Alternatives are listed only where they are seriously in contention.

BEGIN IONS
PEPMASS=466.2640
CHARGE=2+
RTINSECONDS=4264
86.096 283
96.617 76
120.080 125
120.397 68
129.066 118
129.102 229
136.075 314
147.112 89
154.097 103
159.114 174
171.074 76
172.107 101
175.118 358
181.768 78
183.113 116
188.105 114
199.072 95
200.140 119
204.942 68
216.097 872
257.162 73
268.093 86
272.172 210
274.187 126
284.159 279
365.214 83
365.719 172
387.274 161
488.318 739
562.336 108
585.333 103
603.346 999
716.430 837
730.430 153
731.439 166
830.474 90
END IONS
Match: TNIDTLVR (confidence 0.99)
Modified residues: none | Calculated monoisotopic mass: 930.5134 Da | Matched intensity: 61% | Bonds covered: 7 of 7 | Order taken from the database: none
Peak assignments:
| m/z | ion |
|---|---|
| 175.118 | y1 |
| 274.187 | y2 |
| 387.274 | y3 |
| 488.318 | y4 |
| 603.346 | y5 |
| 716.430 | y6 |
| 830.474 | y7 |
| 216.097 | b2 |
| 257.162 | y2-NH3 |
| 585.333 | y5-H2O |
| 199.072 | b2-NH3 |
| 188.105 | a2 |
| 86.096 | imm L/I |

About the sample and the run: Proteins were subjected to digestion with trypsin. Note that fragmentation was by HCD.